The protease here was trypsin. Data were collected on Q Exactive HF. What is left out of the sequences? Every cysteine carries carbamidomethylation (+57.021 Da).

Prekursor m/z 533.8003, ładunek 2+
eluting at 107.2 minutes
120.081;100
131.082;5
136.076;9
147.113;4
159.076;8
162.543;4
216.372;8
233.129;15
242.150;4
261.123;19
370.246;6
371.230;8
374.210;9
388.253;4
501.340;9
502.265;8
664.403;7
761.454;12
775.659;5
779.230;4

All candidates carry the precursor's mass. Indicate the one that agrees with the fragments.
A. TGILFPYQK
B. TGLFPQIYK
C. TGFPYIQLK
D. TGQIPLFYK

Candidate C. Counting the matched b and y ions gives 2 for A, 2 for B, 6 for C and 2 for D.

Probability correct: 99%
Fragment ions:
m/z 147.113: y1
m/z 388.253: y3
m/z 501.340: y4
m/z 664.403: y5
m/z 761.454: y6
m/z 159.076: b2
m/z 370.246: y3-H2O
m/z 371.230: y3-NH3
m/z 131.082: a2
m/z 233.129: PY-CO internal
m/z 242.150: IQ internal
m/z 261.123: PY internal
m/z 374.210: PYI internal
m/z 502.265: PYIQ internal
m/z 120.081: F immonium
m/z 136.076: Y immonium